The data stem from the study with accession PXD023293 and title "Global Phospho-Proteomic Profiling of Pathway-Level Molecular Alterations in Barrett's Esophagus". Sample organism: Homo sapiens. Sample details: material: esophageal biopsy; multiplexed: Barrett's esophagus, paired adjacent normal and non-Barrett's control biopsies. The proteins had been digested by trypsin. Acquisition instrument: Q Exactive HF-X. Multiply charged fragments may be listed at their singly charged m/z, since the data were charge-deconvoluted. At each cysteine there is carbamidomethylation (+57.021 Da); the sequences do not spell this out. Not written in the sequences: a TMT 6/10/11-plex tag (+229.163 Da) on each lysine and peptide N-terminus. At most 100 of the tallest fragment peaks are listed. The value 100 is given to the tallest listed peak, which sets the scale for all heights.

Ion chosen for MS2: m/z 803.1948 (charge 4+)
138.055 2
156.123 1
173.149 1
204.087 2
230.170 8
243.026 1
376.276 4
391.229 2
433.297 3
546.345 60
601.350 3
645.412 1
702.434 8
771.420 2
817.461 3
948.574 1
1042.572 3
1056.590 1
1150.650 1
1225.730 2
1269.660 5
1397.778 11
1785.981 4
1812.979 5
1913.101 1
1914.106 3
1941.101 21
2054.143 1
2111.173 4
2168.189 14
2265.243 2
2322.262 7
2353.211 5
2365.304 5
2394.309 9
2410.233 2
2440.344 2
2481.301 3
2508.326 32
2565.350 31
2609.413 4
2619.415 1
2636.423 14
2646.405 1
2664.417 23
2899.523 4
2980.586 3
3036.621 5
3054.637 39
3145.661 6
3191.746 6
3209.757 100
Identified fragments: 376.276 y(1) +K, 433.297 y(2) +G, 546.345 y(3) +P[Oxidation], 645.412 y(4) +V, 702.434 y(5) +G, 817.461 y(6) +D, 1042.572 y(9) +PGA, 1269.660 y(12) +P[Oxidation]GG, 1812.979 y(15) +KGE, 2609.413 y(21), 601.350 b(5), 771.420 b(7) +P[Oxidation]G, 1225.730 b(9) +PK, 1397.778 b(11) +GD, 1941.101 b(14) +KGE, 2054.143 b(15) +P[Oxidation], 2111.173 b(16) +G, 2168.189 b(17) +G, 2265.243 b(18) +P, 2322.262 b(19) +G, 2508.326 b(21) +AD, 2565.350 b(22) +G, 2664.417 b(23) +V, 2646.405 b(23)-H2O, 1913.101 a(14), 2636.423 a(23), 3209.757 prec, 230.170 cleaved tag, 1914.106 a(14) 13C
Peptide candidates:
1) GGLGSP[Oxidation]GPKGDKGEP[Oxidation]GGPGADGVP[Oxidation]GK - 75%
2) anything else - 25%